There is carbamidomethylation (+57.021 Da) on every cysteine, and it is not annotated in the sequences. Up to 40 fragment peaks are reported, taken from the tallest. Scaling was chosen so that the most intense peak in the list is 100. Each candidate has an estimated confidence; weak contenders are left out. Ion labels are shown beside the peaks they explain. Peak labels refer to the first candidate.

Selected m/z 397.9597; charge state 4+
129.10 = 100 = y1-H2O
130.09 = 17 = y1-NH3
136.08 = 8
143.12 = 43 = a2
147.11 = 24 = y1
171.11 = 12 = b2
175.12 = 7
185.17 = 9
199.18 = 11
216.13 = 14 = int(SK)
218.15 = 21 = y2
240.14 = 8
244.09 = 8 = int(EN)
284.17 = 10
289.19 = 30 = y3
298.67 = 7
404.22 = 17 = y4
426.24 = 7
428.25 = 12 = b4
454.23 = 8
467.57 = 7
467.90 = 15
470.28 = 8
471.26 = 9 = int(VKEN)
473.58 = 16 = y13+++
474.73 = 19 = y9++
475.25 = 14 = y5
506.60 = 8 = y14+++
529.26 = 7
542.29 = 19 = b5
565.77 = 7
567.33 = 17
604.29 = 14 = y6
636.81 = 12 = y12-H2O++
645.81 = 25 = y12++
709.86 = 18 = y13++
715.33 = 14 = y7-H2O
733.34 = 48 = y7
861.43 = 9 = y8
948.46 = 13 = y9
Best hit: AVKENVSKEEADAAK, near certain
Elemental formula: C66H113N19O26
Monoisotopic mass: 1587.8104 Da
Mass error: -0.5 ppm
Cleavages seen: 14 of 14
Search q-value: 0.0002
From protein: Large ribosomal subunit protein bL12 (rplL, Q3ZXY0)
Protein positions: 96-110
Species: Dehalococcoides mccartyi
Stretches of unproven order: none

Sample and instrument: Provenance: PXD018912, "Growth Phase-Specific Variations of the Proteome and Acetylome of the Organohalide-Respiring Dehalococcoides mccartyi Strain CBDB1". Species: Dehalococcoides mccartyi CBDB1. Proteins were cut into peptides with trypsin.